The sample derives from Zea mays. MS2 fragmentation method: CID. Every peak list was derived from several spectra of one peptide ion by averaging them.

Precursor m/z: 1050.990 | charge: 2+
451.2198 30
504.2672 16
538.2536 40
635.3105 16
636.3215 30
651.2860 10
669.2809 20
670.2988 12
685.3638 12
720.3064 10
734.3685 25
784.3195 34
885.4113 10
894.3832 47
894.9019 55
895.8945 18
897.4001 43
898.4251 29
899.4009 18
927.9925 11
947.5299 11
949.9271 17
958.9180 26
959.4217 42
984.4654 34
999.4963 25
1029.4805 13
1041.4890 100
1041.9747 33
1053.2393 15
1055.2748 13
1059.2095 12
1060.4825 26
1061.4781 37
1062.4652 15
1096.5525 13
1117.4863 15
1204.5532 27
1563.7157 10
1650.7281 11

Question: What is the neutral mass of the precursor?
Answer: That works out to 2099.965 Da: (m/z − 1.00728) × 2.

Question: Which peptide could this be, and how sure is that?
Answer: AIEHSMDLYGSYVMESLR
Certainty: firm, 99%

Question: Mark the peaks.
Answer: 1041.4890 -> y9+, 894.3832 -> y15++, 897.4001 -> b8+, 959.4217 -> y16++ iso1, 538.2536 -> b5+, 984.4654 -> y8+, 784.3195 -> b7+, 1041.9747 -> p-H2O++, 451.2198 -> b4+, 1060.4825 -> b9+, 958.9180 -> y16++, 734.3685 -> y6+, 669.2809 -> b6+, 949.9271 -> y16-H2O++, 504.2672 -> y4+, 635.3105 -> y5+, 1117.4863 -> b10+, 1650.7281 -> y14+, 651.2860 -> b6-H2O+, 1563.7157 -> y13+